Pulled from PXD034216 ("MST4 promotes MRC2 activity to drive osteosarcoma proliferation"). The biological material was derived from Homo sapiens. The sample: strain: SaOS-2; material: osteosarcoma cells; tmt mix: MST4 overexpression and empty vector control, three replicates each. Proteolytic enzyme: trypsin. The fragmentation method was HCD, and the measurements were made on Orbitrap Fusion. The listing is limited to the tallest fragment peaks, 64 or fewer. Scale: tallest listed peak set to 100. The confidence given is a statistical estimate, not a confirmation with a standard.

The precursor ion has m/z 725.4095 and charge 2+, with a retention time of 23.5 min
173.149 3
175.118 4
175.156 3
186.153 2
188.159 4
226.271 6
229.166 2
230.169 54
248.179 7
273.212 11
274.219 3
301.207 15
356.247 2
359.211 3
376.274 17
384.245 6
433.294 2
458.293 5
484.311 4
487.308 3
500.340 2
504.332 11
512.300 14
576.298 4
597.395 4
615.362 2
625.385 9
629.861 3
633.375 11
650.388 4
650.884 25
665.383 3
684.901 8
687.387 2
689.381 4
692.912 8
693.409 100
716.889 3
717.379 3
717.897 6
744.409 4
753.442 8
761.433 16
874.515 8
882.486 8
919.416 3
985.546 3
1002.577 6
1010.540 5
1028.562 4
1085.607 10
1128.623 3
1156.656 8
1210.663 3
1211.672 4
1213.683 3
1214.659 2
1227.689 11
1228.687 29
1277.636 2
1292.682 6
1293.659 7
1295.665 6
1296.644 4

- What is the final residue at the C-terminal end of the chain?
  Lysine [K].

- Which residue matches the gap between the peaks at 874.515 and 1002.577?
  A difference of 128.062 is observed; it matches glutamine (Q), residue mass 128.059.

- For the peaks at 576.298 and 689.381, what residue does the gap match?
  gap=113.083; residue=leucine or isoleucine (L/I); residue mass=113.084

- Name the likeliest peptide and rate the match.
  1. (tmt)-AM(ox)QIQEQK(tmt)	99%

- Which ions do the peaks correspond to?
  cleaved tag	230.169
a1	273.212
b1	301.207
y1	376.274
b2-CH4SO	384.245
y2-NH3	487.308
y2	504.332
b3-CH4SO	512.300
b3	576.298
y3-H2O	615.362
b4-CH4SO	625.385
y3	633.375
b4	689.381
precursor-CH4SO(2+)	693.409
precursor-NH3(2+)	716.889
y4-NH3	744.409
b5-CH4SO	753.442
y4	761.433
y5	874.515
b6-CH4SO	882.486
y6-NH3	985.546
y6	1002.577
b7-CH4SO	1010.540
y7-CH4SO	1085.607